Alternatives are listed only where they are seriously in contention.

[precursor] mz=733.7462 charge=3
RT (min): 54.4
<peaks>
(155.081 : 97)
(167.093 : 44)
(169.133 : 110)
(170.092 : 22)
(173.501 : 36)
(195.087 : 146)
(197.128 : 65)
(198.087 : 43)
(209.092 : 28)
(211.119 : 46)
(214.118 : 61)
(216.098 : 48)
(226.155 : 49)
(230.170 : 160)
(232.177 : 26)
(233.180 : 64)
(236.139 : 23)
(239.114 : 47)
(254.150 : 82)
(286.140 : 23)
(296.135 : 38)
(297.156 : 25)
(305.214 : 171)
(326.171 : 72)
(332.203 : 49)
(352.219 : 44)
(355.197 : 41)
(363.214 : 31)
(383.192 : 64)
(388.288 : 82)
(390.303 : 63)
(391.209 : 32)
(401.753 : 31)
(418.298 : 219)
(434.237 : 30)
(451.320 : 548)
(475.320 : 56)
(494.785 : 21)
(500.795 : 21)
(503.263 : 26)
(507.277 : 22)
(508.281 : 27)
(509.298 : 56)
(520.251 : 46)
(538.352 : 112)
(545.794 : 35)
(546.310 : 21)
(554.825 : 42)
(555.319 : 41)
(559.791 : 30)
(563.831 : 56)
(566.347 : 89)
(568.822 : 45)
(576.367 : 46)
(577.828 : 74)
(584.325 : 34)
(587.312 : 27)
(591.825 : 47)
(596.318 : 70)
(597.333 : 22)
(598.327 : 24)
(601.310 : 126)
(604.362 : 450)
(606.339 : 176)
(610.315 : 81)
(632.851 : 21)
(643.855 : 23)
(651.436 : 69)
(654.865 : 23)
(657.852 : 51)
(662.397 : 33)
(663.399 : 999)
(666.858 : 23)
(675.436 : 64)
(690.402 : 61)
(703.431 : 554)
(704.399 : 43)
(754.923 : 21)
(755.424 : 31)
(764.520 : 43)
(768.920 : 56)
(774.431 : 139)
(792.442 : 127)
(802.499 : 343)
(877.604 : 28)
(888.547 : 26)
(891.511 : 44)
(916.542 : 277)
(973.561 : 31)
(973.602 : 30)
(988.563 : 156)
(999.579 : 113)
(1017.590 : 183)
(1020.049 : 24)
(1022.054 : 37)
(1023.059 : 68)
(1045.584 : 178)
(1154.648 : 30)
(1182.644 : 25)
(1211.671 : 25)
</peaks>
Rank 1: [+304.2071]-LGEVVNTHGPVEPDK[+304.2071] 0.99
Modified residues: a TMTpro tag on the N-terminus and a TMTpro tag on K15
Calculated monoisotopic mass: 2198.2192 Da
Precursor error: -1.1 ppm
Bond coverage: 14 of 14
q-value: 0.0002
Taxon: Rattus norvegicus
Measured neutral mass: 2198.217 Da
Interpreted peaks: 663.399 (y3), 703.431 (b4), 451.320 (y1), 604.362 (b3), 802.499 (b5), 916.542 (b6), 418.298 (b1), 1017.590 (b7), 1045.584 (y7), 606.339 (b9²⁺), 305.214 (tag ion), 988.563 (y6), 195.087 (internal-HG), 774.431 (y4-H2O), 792.442 (y4), 999.579 (b7-H2O), 169.133 (internal-PV-CO), 155.081 (internal-GP), 566.347 (y2), 254.150 (internal-GPV), 577.828 (b8²⁺), 326.171 (internal-PVE), 197.128 (internal-PV), 675.436 (a4), 383.192 (internal-GPVE), 390.303 (a1), 214.118 (internal-VN), 768.920 (b12²⁺), 475.320 (b2), 332.203 (y3²⁺), 216.098 (internal-NT), 239.114 (internal-TH), 591.825 (y8²⁺), 576.367 (a3), 211.119 (internal-TH-CO), 568.822 (b8-H2O²⁺), 167.093 (internal-HG-CO), 891.511 (y5), 198.087 (internal-NT-H2O), 704.399 (b11²⁺), 296.135 (internal-THG), 391.209 (internal-HGPV), 1154.648 (b8), 888.547 (a6), 1182.644 (y8), 1211.671 (b9), 286.140 (internal-GEV), 654.865 (b10²⁺), 597.333 (b9-H2O²⁺), 494.785 (y6²⁺)

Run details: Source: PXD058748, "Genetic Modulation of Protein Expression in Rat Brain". The sample analysed here came from Rattus norvegicus. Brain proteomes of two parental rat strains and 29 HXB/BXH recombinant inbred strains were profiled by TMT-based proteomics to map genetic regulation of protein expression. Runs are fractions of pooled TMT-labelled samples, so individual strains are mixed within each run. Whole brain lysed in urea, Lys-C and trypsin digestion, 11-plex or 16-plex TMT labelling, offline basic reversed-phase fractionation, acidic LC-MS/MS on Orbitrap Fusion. Recorded for this sample: material: whole brain. The proteins underwent trypsin digestion. Note that the data were acquired on Orbitrap Fusion with HCD fragmentation.